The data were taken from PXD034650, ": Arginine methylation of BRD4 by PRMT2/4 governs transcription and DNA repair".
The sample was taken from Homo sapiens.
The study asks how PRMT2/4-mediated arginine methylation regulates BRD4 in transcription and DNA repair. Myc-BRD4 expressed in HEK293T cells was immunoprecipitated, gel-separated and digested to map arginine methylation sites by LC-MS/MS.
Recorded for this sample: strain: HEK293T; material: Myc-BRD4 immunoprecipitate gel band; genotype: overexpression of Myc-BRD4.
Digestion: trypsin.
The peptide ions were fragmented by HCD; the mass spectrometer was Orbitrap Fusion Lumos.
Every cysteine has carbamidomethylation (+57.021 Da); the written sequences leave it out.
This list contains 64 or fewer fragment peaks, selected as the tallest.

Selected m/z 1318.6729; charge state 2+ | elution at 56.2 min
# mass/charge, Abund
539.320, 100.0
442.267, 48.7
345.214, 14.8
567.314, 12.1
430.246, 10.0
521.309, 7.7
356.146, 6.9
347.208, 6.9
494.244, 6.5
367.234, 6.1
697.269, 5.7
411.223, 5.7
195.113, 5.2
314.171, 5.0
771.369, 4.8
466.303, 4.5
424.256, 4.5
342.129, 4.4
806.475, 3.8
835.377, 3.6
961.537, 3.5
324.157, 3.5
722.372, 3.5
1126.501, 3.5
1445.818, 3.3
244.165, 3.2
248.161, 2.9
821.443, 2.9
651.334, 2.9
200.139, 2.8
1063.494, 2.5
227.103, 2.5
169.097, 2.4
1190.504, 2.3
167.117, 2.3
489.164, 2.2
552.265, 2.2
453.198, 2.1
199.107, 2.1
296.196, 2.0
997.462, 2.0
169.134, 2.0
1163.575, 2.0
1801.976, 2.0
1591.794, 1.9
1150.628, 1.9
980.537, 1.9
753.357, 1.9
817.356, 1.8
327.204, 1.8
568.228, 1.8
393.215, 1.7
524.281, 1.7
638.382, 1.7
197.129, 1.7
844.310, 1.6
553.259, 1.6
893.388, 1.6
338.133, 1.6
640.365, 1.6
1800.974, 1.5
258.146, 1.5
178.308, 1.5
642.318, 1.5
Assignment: FAKM[Oxidation]PDEPEEPVVAVSSPAVPPPTK as its M+1 isotope (99%)
Calculated mass: 2634.3251 Da | Explained intensity: 85% | Protein: Bromodomain-containing protein 4 (BRD4, O60885) | Position in protein: 454-478 | Precursor neutral mass: 2635.331 Da (M+1 peak) | Residues whose order the peaks leave open: F1-K3, P5-E7, P8-E10, P11-V15, P18-A19, T24-K25
What each peak is: internal-PP-CO 167.117, internal-PA 169.097, internal-PV-CO 169.134, internal-PP 195.113, internal-PV 197.129, internal-PT 199.107, internal-AK 200.139, internal-EP 227.103, y2 248.161, internal-AVS 258.146, internal-PVV 296.196, y3-H2O 327.204, internal-EPE-H2O 338.133, internal-PDE 342.129, y3 345.214, b3 347.208, internal-EPE 356.146, internal-PVVA 367.234, internal-PPPT 393.215, y4-H2O 424.256, b4-CH4SO 430.246, y4 442.267, internal-PEEP 453.198, internal-PVVAV 466.303, internal-M[Oxidation]PDE 489.164, b4 494.244, y5-H2O 521.309, y5 539.320, internal-PEEPV 552.265, y12-NH3++ 567.314, internal-PDEPE 568.228, y6 638.382, internal-PEEPVV 651.334, internal-PDEPEE 697.269, b7-CH4SO 771.369, y8 806.475, b7-H2O 817.356, y10 980.537, b9-CH4SO 997.462, b10-CH4SO 1126.501, b10 1190.504, b15-CH4SO 1591.794, y18 1800.974, y18 13C 1801.976